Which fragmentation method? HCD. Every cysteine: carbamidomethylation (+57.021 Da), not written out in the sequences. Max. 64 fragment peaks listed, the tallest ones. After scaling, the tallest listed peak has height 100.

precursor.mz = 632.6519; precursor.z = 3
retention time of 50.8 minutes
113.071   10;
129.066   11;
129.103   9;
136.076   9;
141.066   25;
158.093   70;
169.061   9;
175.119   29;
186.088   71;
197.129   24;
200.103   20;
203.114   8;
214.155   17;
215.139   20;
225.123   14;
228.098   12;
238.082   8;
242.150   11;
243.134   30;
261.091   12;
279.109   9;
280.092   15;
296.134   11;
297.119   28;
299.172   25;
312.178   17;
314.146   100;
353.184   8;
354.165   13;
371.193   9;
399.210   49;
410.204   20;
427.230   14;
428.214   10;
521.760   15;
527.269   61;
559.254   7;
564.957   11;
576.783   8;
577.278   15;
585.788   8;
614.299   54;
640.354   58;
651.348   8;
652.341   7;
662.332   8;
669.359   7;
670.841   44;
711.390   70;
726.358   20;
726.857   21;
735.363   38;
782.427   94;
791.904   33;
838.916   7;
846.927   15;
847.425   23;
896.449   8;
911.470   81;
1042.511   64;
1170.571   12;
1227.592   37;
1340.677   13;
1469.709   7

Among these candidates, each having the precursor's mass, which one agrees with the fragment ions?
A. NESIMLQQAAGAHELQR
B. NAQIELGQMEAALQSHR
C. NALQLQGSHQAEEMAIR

(B)
The counts of b and y ions that match are 1 for A, 23 for B and 7 for C.

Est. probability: 0.99
Assigned peaks:
158.093  a2
169.061  b2-NH3
175.119  y1
186.088  b2
200.103  internal-AQ
214.155  internal-QI-CO
215.139  internal-IE-CO
225.123  internal-IE-H2O
242.150  internal-QI
243.134  internal-IE
261.091  internal-ME
296.134  b3-H2O
297.119  b3-NH3
299.172  internal-LGQ
312.178  y2
314.146  b3
353.184  internal-QIE-H2O
371.193  internal-QIE
399.210  y3
410.204  b4-NH3
427.230  b4
428.214  internal-ELGQ
521.760  y9^2+
527.269  y4
576.783  y10-H2O^2+
577.278  y10-NH3^2+
585.788  y10^2+
614.299  y11^2+
640.354  y5
651.348  b6-H2O
662.332  y12-NH3^2+
669.359  b6
670.841  y12^2+
711.390  y6
726.358  y13-H2O^2+
726.857  y13-H2O^2+ iso1
735.363  y13^2+
782.427  y7
791.904  y14^2+
846.927  y15-H2O^2+
847.425  y15-NH3^2+
911.470  y8
1042.511  y9
1170.571  y10
1227.592  y11
1340.677  y12
1469.709  y13